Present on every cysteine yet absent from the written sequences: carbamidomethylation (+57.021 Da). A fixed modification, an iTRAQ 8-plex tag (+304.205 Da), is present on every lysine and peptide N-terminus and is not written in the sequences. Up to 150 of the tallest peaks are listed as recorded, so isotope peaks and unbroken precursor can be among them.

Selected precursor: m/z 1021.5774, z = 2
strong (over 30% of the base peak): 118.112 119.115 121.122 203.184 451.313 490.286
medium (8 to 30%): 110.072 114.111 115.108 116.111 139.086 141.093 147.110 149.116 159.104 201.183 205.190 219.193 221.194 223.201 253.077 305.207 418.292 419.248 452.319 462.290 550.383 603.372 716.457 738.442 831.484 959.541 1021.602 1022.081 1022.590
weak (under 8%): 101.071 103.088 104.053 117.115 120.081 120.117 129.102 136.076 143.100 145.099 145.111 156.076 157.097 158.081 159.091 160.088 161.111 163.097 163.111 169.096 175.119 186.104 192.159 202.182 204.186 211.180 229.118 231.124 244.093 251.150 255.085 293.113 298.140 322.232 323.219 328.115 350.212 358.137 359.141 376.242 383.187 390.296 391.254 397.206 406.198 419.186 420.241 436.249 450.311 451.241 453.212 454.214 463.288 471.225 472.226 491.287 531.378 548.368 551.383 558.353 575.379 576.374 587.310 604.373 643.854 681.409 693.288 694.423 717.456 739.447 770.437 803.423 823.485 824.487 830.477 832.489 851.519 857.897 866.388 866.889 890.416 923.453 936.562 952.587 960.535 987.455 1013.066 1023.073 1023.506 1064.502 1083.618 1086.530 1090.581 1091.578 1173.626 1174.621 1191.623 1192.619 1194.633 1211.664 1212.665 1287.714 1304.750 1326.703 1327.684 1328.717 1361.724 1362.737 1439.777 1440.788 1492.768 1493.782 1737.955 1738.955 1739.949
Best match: NAIIDQMTLGMVK, secure, 99%
Modifications: only the fixed ones
Molecular formula: C75[13C]14H156N22[15N]2O25S2
Calculated mass: 2041.1525 Da
Share of listed intensity explained: 55%
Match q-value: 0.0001
Protein's organism: Penaeus vannamei
Precursor neutral mass: 2041.140 Da
Stretches of unproven order: none
Fragment annotation: Q immonium = 101.071 | M immonium = 104.053 | reporter ion = 114.111 | reporter ion = 115.108 | reporter ion = 116.111 | reporter ion = 117.115 | reporter ion = 118.112 | reporter ion = 119.115 | reporter ion = 120.117 | reporter ion = 121.122 | a1+ = 391.254 | b1+ = 419.248 | y1+ = 451.313 | y1+ isotope = 452.319 | a2+ = 462.290 | b2+ = 490.286 | b2+ isotope = 491.287 | y2+ = 550.383 | y2+ isotope = 551.383 | a3+ = 575.379 | b3+ = 603.372 | b3+ isotope = 604.373 | y3+ = 681.409 | b4+ = 716.457 | b4+ isotope = 717.456 | y4+ = 738.442 | y4+ isotope = 739.447 | b5+ = 831.484 | b5+ isotope = 832.489 | y5+ = 851.519 | y6+ = 952.587 | b6+ = 959.541 | parent-NH3++ = 1013.066 | y7+ = 1083.618 | b7+ = 1090.581 | b7+ isotope = 1091.578 | b8-H2O+ = 1173.626 | b8-H2O+ isotope = 1174.621 | b8+ = 1191.623 | b8+ isotope = 1192.619 | y8-NH3+ = 1194.633 | y8+ = 1211.664 | y8+ isotope = 1212.665 | y9+ = 1326.703 | b10+ = 1361.724 | b10+ isotope = 1362.737 | y10+ = 1439.777 | y10+ isotope = 1440.788 | b11+ = 1492.768 | b11+ isotope = 1493.782

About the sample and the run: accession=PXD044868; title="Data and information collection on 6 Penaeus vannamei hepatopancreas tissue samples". Species: Penaeus vannamei. Experimental condition: material: hepatopancreas; treatment: white spot syndrome virus infection; time: 12 h post infection. Protein digestion was performed with trypsin. Note that the instrument was Q Exactive HF.